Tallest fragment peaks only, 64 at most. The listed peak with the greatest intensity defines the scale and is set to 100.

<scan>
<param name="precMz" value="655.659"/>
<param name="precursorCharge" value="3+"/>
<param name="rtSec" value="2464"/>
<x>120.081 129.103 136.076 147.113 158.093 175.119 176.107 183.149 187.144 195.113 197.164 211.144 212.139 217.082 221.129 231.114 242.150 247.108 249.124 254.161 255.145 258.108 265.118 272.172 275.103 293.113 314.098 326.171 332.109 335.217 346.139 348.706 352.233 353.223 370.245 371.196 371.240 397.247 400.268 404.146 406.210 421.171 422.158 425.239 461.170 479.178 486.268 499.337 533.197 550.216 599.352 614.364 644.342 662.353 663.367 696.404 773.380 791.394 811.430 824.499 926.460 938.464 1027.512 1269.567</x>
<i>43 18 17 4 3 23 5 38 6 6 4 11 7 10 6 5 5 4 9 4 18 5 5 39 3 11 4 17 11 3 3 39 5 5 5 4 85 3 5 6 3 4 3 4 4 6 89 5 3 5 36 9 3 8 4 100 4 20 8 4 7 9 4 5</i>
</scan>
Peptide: KIQEYEFTDDPIDVPR
Est. probability: 0.99
Other candidates: n/a
Mods: none; Molecular formula: C88H133N21O30; Calculated monoisotopic mass: 1963.9527 Da; Share of listed intensity explained: 88%; Bonds covered: 12 of 15; Protein match: Transcriptional adapter 3 (TADA3, O75528); Location: 129-144; Protein's organism: Homo sapiens; Order taken from the database: K1-Q3, E4-Y5
Explained peaks:
imm(F) 120.081
imm(Y) 136.076
y1-NH3 158.093
y1 175.119
int(PI-CO) 183.149
int(PI) 211.144
int(TD) 217.082
int(FT-CO) 221.129
int(FT-H2O) 231.114
int(IQ) 242.150
int(FT) 249.124
y2-H2O 254.161
y2-NH3 255.145
int(QE) 258.108
int(EY-CO) 265.118
y2 272.172
int(EY-H2O) 275.103
int(EY) 293.113
int(TDD-H2O) 314.098
int(DPI) 326.171
int(TDD) 332.109
y6 2+ 348.706
b3-H2O 352.233
b3 370.245
int(IQE) 371.196
y3 371.240
int(EYE-H2O) 404.146
int(QEY) 421.171
int(EYE) 422.158
int(PIDV) 425.239
int(FTDD) 479.178
y4 486.268
int(QEYE) 550.216
y5 599.352
b5-H2O 644.342
b5 662.353
y6 696.404
b6-H2O 773.380
b6 791.394
y7 811.430
y8 926.460
b7 938.464
y9 1027.512
b10 1269.567

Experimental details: The sample derives from Homo sapiens. Method used for fragmentation: HCD.